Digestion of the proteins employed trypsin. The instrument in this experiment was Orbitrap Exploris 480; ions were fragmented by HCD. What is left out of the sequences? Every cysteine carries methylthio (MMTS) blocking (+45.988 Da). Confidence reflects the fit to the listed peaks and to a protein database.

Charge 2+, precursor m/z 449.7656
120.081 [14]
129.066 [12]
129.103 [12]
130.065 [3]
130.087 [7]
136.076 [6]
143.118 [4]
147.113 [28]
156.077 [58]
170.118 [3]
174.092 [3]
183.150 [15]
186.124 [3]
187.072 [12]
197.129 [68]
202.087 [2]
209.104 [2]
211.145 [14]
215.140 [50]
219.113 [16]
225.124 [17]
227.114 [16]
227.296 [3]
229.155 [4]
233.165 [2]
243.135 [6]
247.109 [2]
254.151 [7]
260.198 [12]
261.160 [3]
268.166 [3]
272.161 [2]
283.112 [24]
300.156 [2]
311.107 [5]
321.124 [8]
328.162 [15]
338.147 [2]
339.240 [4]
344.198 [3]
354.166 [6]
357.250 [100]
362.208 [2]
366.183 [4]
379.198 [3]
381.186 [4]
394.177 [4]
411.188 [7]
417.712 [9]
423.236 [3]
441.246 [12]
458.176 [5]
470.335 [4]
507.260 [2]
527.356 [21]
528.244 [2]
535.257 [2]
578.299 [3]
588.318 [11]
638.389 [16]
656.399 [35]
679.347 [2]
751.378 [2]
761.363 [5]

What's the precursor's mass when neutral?
897.517 Da [(m/z − 1.00728) × 2].

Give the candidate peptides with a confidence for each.
EIEGIPLK (prob. 0.99)

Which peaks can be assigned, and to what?
357.250: y3, 215.140: a2, 656.399: y6, 147.113: y1, 527.356: y5, 225.124: b2-H2O, 638.389: y6-H2O, 183.150: int. IP-CO, 211.145: int. IP, 260.198: y2, 129.103: y1-H2O, 187.072: int. EG, 411.188: b4-H2O, 130.087: y1-NH3, 354.166: b3-H2O, 243.135: b2, 339.240: y3-H2O, 470.335: y4, 268.166: int. GIP, 300.156: int. IEG